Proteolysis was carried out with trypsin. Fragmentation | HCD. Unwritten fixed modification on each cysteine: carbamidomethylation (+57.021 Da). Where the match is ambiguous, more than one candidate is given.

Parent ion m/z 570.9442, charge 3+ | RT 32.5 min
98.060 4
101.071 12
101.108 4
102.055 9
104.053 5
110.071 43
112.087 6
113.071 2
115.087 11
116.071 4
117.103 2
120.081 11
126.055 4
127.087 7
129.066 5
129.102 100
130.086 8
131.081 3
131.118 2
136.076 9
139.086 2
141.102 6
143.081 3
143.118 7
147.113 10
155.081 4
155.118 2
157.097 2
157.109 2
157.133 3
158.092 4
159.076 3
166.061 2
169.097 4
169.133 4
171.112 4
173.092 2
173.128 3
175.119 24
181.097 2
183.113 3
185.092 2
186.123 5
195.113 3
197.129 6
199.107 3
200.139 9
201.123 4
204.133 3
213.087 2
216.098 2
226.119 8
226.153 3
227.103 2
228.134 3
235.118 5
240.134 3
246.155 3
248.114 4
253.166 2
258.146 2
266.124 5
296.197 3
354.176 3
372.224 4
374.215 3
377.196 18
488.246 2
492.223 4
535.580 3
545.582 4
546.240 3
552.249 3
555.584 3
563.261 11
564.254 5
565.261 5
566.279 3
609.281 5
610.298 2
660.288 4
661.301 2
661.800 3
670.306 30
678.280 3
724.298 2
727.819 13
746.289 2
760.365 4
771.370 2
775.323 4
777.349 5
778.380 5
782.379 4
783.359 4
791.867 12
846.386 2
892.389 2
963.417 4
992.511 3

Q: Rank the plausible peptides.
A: KKDIRDYNDADMAR
Est. probability: 0.99
Close rivals: none close

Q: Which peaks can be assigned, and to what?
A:
- 129.102: b2(2+)
- 670.306: y11(2+)
- 175.119: y1
- 377.196: y3
- 727.819: y12(2+)
- 791.867: y13(2+)
- 563.261: y5
- 136.076: Imm-Y
- 112.087: Imm-R-NH3
- 104.053: Imm-M
- 158.092: y1-NH3
- 101.108: a1
- 372.224: b3
- 492.223: y4
- 783.359: y13-NH3(2+)
- 566.279: b9-NH3(2+)
- 246.155: y2
- 678.280: y6
- 661.800: y11-H2O(2+)+i
- 157.109: y1-H2O
- 661.301: y11-H2O(2+)

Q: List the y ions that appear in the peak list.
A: y1, y2, y3, y4, y5, y6, y11, y12 and y13.